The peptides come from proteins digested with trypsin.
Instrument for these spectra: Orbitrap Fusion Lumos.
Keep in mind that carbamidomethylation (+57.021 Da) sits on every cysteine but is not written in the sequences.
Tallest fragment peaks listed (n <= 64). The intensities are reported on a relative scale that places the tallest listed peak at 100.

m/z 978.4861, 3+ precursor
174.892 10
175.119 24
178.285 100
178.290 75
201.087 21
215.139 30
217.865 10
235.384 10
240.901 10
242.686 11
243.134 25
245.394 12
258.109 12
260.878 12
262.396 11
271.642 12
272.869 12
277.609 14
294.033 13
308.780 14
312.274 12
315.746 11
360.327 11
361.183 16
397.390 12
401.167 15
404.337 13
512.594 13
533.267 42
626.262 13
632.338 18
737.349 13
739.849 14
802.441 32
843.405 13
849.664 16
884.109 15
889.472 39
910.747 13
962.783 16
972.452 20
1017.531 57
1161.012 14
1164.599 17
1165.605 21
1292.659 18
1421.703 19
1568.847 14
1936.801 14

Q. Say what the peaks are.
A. 175.12 -> y1+ +R; 361.18 -> y3+ +GE; 533.27 -> y5+ +TA; 632.34 -> y6+ +V; 802.44 -> y8+ +GL; 889.47 -> y9+ +S; 1017.53 -> y10+ +Q; 1164.60 -> y11+ +F; 1292.66 -> y12+ +Q; 1421.70 -> y13+ +E; 243.13 -> b2+ +EI; 843.41 -> b8+; 972.45 -> b9+ +E; 215.14 -> a2+; 258.11 -> internal AGE; 401.17 -> internal EAEA; 1165.61 -> y11+ M+1

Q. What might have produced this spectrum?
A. EIISEAEAEVAEIQEQFQSGLVTAGER, near certain, 99%

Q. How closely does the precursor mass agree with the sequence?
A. Theoretical m/z = 978.4840, thus error = +2.1 ppm.

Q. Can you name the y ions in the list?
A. y1, y3, y5, y6, y8, y9, y10, y11, y12 and y13.